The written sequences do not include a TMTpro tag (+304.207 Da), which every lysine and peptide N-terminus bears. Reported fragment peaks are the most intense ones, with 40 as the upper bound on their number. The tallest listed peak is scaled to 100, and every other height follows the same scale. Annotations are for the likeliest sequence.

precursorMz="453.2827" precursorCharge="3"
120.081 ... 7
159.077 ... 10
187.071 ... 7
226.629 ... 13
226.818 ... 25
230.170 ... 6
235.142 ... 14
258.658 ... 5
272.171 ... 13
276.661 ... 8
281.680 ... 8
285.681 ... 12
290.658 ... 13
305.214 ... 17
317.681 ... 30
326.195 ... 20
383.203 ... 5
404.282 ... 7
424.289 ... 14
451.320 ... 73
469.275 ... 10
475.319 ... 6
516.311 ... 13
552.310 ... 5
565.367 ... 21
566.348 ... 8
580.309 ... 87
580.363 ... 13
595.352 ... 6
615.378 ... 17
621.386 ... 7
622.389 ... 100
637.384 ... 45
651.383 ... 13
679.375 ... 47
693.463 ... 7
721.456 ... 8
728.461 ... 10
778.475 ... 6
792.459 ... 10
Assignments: 451.320: y(1), 580.363: y(2), 637.384: y(3), 565.367: b(2), 622.389: b(3), 721.456: b(4), 778.475: b(5), 281.680: y(2)-H2O^2, 424.289: a(1), 693.463: a(4), 120.081: imm F, 305.214: cleaved tag
Putative peptide: FLGVGEK
Estimated probability: 95%
Elemental formula: C51[13C]14H106N10[15N]4O16 | Calculated monoisotopic mass: 1356.8262 Da | Intensity explained: 43% | Observed mass: 1356.826 Da | Residues the ladder does not order: F1-L2

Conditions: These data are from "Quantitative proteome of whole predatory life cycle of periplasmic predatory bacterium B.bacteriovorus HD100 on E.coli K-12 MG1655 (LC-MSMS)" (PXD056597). The sample originates from Bdellovibrio bacteriovorus HD100. Sample conditions: strain: HD100 and K-12 MG1655; material: cell pellet; genotype: wild type; medium: Ca/HEPES buffer. Peptides were produced with trypsin as the protease. Acquisition instrument: Orbitrap Fusion Lumos.